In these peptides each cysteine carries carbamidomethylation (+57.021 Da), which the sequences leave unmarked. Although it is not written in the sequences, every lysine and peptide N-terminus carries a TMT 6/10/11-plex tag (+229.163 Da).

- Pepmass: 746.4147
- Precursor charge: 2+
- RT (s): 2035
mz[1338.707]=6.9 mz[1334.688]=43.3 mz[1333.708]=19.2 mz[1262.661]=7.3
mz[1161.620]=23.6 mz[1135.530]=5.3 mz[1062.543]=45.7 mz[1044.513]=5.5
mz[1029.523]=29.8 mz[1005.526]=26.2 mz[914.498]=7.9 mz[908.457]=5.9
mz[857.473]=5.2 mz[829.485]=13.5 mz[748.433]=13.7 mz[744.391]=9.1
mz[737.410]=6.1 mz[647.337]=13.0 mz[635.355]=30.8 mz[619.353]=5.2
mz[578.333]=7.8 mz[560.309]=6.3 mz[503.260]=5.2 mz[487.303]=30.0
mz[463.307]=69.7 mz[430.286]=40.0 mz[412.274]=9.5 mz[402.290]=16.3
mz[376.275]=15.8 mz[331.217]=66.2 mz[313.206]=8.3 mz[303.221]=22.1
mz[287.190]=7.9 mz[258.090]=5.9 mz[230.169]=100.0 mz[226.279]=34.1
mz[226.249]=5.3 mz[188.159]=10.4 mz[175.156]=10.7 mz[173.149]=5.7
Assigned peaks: y1 +K at 376.275; y2 +S at 463.307; y3 +D at 578.333; y4 +G at 635.355; y5 +L at 748.433; y7 +PC at 1005.526; y7²⁺ at 503.260; y8 +G at 1062.543; y9 +V at 1161.620; b1 +T at 331.217; b2 +V at 430.286; b3 +G at 487.303; b5 +PC at 744.391; b6 +L at 857.473; b7 +G at 914.498; b8 +D at 1029.523; b2-H2O at 412.274; a1 at 303.221; a2 at 402.290; precursor-H2O²⁺ at 737.410; int(PC) at 258.090; cleaved tag at 230.169
Top hit: TVGPCLGDSK (very strong, 99%)
Modified residues: only the fixed ones
Intensity explained: 73%
Backbone bonds with an ion: 8 of 9
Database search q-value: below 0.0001
Organism: Homo sapiens
Residues the ladder does not order: P4-C5

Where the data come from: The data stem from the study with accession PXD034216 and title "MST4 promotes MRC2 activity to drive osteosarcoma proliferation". Organism: Homo sapiens. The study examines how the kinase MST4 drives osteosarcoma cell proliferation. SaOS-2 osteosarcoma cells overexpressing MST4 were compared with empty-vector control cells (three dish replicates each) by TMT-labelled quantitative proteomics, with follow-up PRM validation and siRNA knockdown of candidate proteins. Sample details: strain: SaOS-2; material: osteosarcoma cells; tmt mix: MST4 overexpression and empty vector control, three replicates each. Protease for the digest: trypsin. Instrument used: Orbitrap Fusion. Fragmentation used: HCD.